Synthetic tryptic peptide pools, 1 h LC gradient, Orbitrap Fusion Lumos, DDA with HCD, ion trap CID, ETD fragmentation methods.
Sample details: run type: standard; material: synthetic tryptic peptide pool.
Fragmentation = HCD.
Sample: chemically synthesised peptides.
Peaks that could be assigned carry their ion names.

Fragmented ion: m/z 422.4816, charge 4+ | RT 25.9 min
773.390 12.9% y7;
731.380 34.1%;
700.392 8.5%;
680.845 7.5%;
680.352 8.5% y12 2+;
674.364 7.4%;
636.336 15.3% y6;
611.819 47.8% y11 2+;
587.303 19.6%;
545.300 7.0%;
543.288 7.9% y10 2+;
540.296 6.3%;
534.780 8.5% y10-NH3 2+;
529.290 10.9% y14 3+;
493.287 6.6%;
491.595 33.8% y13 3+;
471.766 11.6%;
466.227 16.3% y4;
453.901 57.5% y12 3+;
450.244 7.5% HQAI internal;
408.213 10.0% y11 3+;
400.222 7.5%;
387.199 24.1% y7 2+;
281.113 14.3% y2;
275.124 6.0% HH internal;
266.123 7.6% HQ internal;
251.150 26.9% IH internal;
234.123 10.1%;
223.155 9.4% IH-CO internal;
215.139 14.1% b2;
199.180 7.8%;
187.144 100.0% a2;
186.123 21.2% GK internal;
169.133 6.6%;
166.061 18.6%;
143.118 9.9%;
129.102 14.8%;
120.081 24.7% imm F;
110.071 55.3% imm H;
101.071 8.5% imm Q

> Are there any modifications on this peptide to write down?
The answer is no.

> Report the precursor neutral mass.
The neutral mass is 1685.897 Da, from (m/z − 1.00728) × 4.

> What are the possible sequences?
TLIHHQAIHGIGKFD
Confidence in the match: almost certain

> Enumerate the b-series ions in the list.
b2.

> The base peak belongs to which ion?
m/z: 187.144 | Ion: a2 | Description: the first 2 residues (TL), charge 1+, minus CO